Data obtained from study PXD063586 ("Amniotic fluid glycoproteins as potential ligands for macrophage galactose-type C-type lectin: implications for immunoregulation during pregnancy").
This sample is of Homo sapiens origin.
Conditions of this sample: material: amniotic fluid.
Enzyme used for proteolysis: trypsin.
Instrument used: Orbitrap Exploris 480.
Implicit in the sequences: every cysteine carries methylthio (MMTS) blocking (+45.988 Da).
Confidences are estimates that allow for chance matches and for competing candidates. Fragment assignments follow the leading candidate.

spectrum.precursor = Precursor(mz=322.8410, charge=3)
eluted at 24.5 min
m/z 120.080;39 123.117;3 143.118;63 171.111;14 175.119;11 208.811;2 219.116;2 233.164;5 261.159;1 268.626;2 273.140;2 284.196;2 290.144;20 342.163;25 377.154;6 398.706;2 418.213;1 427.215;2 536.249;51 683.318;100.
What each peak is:
y1 175.12
y2 290.14
y4 536.25
y4++ 268.63
y7++ 427.22
b2 261.16
y7-H2O++ 418.21
a2 233.16
F immonium 120.08
Likeliest peptide: IFGLM[+15.9949]VDR 0.99
Modified residues: oxidation on M5; Molecular formula: C43H71N11O12S; Mass error: +0.8 ppm; Share of listed intensity explained: 38%; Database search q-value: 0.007; From protein: Ankyrin-2 (ANK2, Q01484); Protein positions: 3066-3073; Observed mass: 965.501 Da; Order not shown by the fragments: G3-L4, M5-V6